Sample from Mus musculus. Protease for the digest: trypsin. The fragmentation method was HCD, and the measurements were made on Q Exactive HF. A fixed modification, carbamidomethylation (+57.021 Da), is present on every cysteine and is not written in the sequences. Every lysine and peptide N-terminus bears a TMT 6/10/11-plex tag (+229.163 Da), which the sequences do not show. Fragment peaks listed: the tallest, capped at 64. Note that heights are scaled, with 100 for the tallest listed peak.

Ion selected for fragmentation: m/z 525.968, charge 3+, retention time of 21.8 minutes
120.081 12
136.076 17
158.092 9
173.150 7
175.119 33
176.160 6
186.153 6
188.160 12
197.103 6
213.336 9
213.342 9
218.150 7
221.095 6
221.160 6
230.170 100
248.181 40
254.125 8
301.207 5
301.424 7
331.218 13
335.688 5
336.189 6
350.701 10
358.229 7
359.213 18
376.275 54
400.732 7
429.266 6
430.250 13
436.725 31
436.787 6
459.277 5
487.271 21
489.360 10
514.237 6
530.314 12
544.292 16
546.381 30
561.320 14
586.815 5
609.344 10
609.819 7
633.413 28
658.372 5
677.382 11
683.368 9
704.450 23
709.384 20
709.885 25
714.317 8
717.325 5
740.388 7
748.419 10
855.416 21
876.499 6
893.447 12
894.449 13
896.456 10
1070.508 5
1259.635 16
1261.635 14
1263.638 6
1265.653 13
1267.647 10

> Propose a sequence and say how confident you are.
EAGGRGDASGLK (0.99)

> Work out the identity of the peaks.
| m/z | ion |
|---|---|
| 230.170 | whole tag |
| 331.218 | a1 |
| 350.701 | b5^2 |
| 359.213 | b1 |
| 376.275 | y1 |
| 430.250 | b2 |
| 436.725 | b7^2 |
| 459.277 | a3 |
| 487.271 | b3 |
| 489.360 | y2 |
| 544.292 | b4 |
| 546.381 | y3 |
| 609.344 | y11^2 |
| 633.413 | y4 |
| 683.368 | b5-NH3 |
| 704.450 | y5 |
| 740.388 | b6-NH3 |
| 855.416 | b7-NH3 |
| 876.499 | y7 |
| 1070.508 | b10-NH3 |

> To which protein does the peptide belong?
Mitochondrial import receptor subunit TOM70 (Tomm70, Q9CZW5), residues 70 to 81 (not unique: other genes encoding it, 1).

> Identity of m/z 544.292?
The signal at m/z 544.292 is annotated b4: the first 4 residues (EAGG), charge 1+.

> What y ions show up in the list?
y1, y2, y3, y4, y5, y7 and y11.

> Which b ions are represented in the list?
b1, b2, b3, b4, b5 and b7.